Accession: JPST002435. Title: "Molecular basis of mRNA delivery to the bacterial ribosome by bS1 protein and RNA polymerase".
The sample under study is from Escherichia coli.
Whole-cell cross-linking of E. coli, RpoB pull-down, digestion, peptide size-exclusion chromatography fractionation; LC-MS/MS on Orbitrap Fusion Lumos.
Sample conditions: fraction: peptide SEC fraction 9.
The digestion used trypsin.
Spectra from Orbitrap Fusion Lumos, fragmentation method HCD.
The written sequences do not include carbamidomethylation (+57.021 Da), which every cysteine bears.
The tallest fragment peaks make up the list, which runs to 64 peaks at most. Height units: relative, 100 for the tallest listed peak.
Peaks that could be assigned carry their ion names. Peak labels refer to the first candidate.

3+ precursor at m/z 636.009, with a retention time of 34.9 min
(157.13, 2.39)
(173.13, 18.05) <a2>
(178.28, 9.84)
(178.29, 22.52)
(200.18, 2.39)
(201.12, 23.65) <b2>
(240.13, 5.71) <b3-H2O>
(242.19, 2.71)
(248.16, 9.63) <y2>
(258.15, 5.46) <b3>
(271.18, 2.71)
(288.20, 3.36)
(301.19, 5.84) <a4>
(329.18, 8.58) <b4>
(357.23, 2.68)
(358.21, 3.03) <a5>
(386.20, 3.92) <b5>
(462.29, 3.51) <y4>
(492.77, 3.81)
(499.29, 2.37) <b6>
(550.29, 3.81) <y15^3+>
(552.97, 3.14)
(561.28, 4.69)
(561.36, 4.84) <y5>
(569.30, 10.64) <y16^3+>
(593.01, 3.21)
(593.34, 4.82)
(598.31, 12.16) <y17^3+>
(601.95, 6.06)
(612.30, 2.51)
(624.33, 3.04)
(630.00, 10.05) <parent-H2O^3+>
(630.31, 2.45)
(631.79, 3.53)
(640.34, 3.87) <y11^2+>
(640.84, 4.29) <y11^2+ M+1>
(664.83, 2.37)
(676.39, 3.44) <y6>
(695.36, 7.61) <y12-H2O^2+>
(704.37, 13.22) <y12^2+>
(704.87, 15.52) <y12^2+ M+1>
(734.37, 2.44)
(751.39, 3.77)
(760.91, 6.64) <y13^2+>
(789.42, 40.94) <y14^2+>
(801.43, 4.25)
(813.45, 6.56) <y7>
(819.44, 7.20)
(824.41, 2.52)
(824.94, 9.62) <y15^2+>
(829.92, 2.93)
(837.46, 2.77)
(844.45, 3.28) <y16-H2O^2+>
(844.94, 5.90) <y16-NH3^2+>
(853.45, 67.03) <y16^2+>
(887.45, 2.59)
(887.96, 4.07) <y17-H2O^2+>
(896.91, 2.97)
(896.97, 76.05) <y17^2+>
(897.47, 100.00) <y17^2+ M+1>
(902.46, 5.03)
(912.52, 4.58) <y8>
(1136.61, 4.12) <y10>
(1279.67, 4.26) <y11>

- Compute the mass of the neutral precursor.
  1905.005 Da = 3 × (m/z − 1.00728).

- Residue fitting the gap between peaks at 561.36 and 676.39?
  Gap of 115.03 observed, consistent with residue mass 115.03 for aspartate (D).

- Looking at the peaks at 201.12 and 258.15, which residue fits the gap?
  A difference of 57.03 is observed; it matches glycine (G), residue mass 57.02.

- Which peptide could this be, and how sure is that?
  ISGAGIQE[+14.0157]SHVHDVTITK, highly likely, 90%